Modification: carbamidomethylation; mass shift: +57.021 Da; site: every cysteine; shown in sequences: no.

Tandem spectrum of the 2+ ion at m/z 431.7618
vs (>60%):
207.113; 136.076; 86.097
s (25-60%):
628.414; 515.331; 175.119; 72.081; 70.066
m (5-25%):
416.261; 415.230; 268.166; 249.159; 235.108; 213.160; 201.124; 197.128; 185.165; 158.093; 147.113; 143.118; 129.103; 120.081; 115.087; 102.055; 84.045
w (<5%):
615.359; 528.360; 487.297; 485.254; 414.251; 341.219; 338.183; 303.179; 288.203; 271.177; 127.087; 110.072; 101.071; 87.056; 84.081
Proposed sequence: AYLVQLR [very high]
Modifications: none
Formula: C40H67N11O10
Monoisotopic mass: 861.5072 Da
Matched intensity: 74%
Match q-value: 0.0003
Source protein: HRDC domain-containing protein (OGH68_29145, A0ABY6IDP8)
Order not fixed by the main ion series: A1-Y2
Fragment ions: y1+ 175.119; y2+ 288.203; y3+ 416.261; y4+ 515.331; y5+ 628.414; b2+ 235.108; y1-NH3+ 158.093; y2-NH3+ 271.177; a2+ 207.113; LV-CO internal 185.165; LV internal 213.160; LVQ internal 341.219; immonium V 72.081; immonium Q-NH3 84.045; immonium L/I 86.097; immonium Q 101.071; immonium Y 136.076

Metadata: The analysed material came from Streptomyces peucetius subsp. caesius. enzyme=trypsin. Which instrument and fragmentation? Q Exactive HF and HCD.